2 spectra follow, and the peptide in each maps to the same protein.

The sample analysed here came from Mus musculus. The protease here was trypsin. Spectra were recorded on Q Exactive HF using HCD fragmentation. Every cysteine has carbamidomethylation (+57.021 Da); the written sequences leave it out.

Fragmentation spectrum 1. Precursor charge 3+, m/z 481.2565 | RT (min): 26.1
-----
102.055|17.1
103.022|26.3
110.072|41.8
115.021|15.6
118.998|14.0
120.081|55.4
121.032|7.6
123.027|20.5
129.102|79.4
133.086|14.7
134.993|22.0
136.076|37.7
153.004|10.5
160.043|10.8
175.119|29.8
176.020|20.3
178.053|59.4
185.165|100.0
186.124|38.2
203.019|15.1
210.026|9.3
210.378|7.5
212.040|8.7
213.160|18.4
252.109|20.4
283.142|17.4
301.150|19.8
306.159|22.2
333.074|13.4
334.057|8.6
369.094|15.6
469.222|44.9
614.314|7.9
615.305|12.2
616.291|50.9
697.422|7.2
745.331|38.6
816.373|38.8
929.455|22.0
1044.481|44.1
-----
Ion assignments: {"175.119": "y1 +R", "306.159": "y2 +M", "469.222": "y3 +Y", "616.291": "y4 +F", "745.331": "y5 +E", "816.373": "y6 +A", "929.455": "y7 +L", "1044.481": "y8 +D", "615.305": "y10++ +GK", "213.160": "b2 +LV", "697.422": "b7", "185.165": "a2", "186.124": "internal-GK", "301.150": "internal-GKD", "102.055": "immonium E", "120.081": "immonium F", "136.076": "immonium Y"}
Top candidate: LVGKDLAEFYMR [secure]

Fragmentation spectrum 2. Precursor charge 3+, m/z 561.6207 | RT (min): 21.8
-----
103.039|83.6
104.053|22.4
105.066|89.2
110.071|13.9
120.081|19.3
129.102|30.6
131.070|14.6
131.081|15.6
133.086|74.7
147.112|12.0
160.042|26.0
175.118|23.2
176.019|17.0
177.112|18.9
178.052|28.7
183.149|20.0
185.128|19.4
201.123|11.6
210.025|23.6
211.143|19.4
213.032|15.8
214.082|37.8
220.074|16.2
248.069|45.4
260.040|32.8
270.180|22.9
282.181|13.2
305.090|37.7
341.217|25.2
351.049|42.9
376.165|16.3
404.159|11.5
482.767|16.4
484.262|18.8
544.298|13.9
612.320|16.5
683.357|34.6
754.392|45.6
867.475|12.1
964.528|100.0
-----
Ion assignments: {"175.118": "y1 +R", "484.262": "y4 +ATH", "612.320": "y5 +Q", "683.357": "y6 +A", "754.392": "y7 +A", "867.475": "y8 +L", "964.528": "y9 +P", "482.767": "y9++", "248.069": "b2 +SC", "305.090": "b3 +G", "404.159": "b4 +V", "220.074": "a2", "376.165": "a4", "270.180": "internal-GVI", "282.181": "internal-PLA", "341.217": "internal-GVIA", "104.053": "immonium M", "110.071": "immonium H"}
Top candidate: SCGVIAMPLAAQATHR [secure]

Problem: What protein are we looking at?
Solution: Trafficking protein particle complex subunit 10 (Trappc10, Q3TLI0).

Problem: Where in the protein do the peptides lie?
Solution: LVGKDLAEFYMR (480-491), SCGVIAMPLAAQATHR (1128-1143).

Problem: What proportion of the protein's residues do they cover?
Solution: Of 1258 residues, they cover 28 (2%).